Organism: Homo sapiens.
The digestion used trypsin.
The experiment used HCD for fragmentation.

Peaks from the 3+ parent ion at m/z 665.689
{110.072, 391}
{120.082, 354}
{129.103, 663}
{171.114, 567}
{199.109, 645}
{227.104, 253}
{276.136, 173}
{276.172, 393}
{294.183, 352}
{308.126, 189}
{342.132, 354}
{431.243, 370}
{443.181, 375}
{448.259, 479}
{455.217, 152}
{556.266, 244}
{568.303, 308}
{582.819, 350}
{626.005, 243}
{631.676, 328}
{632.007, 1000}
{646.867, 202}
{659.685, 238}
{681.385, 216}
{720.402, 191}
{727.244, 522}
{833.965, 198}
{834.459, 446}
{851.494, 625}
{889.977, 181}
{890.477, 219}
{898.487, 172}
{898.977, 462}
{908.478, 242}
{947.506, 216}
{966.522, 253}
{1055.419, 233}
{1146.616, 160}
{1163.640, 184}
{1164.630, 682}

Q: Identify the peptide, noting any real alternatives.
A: TPEDIFKPTN(+0.98)GIIHHFK
Estimated probability: 99%

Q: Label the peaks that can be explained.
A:
m/z 294.183: y2
m/z 431.243: y3
m/z 568.303: y4
m/z 681.385: y5
m/z 851.494: y7
m/z 966.522: y8
m/z 1164.630: y10
m/z 582.819: y10++
m/z 646.867: y11++
m/z 720.402: y12++
m/z 834.459: y14++
m/z 898.977: y15++
m/z 947.506: y16++
m/z 632.007: y16+++
m/z 199.109: b2
m/z 443.181: b4
m/z 556.266: b5
m/z 129.103: y1-H2O
m/z 276.172: y2-H2O
m/z 1146.616: y10-H2O
m/z 889.977: y15-H2O++
m/z 171.114: a2
m/z 659.685: parent-H2O+++
m/z 227.104: internal PE
m/z 342.132: internal PED
m/z 455.217: internal PEDI
m/z 110.072: imm H
m/z 120.082: imm F
m/z 890.477: y15-H2O++ M+1